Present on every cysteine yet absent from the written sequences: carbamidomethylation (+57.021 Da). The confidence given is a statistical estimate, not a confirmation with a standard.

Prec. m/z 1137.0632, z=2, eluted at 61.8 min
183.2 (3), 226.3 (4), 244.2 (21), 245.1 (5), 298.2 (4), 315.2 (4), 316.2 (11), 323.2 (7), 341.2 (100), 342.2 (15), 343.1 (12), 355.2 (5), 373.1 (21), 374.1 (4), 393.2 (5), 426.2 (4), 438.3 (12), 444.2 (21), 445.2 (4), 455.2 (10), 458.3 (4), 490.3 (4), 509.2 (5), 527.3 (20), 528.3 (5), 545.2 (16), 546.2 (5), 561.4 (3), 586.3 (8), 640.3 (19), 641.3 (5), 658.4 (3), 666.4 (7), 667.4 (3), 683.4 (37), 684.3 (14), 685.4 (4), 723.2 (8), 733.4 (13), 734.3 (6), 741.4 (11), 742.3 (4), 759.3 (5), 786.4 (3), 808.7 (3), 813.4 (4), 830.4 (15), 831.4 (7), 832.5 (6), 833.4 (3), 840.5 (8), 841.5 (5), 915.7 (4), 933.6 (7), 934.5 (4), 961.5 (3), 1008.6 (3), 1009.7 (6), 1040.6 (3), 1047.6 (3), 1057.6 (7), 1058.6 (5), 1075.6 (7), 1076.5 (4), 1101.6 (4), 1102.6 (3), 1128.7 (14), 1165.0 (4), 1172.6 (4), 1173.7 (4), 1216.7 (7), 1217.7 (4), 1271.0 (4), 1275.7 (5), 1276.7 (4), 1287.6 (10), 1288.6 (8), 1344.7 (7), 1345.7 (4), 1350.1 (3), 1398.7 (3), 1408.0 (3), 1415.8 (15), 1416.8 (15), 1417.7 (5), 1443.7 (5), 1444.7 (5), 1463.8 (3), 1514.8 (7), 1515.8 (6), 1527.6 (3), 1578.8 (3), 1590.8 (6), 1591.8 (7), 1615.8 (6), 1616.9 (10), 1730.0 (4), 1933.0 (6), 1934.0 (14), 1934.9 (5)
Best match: (fo)-TEGGATLTVKDDQVFPMNPPK, medium or T(fo)EGGATLTVKDDQVFPMNPPK, very low
Localization is not certain.
Species: Homo sapiens
Peak identities (best match): y2-H2O 226.3, y2 244.2, b3-H2O 298.2, b3 316.2, y3-H2O 323.2, y3 341.2, b4-H2O 355.2, b4 373.1, b4 M+1 374.1, b5-H2O 426.2, y4-NH3 438.3, b5 444.2, b5 M+1 445.2, y4 455.2, b6-H2O 527.3, b6 545.2, b6 M+1 546.2, y5 586.3, b7-H2O 640.3, b7 658.4, y6-NH3 666.4, y6-NH3 M+1 667.4, y6 683.4, y6 M+1 684.3, b8-H2O 741.4, b8 759.3, y7-NH3 813.4, y7 830.4, y7 M+1 831.4, b9-H2O 840.5, b9-H2O M+1 841.5, y9-NH3 1040.6, y9 1057.6, y9 M+1 1058.6, b11 1101.6, b11 M+1 1102.6, y10 1172.6, y10 M+1 1173.7, b12 1216.7, b12 M+1 1217.7, y11 1287.6, y11 M+1 1288.6, b13 1344.7, b13 M+1 1345.7, y12-NH3 1398.7, y12 1415.8, y12 M+1 1416.8, b14 1443.7, b14 M+1 1444.7, y13 1514.8, y13 M+1 1515.8, b15 1590.8, b15 M+1 1591.8, y14 1615.8, b18 1933.0

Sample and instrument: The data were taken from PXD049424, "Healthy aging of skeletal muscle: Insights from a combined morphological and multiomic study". In terms of species, the sample is from Homo sapiens. Sample details: material: skeletal muscle biopsy; clinical group: healthy (no neuromuscular disorder); extract: whole tissue protein lysate, tryptic digest. Digestion: trypsin. Acquisition details: instrument Orbitrap Fusion Lumos, fragmentation HCD. MS2 resolution: low (0.5 m/z tolerance).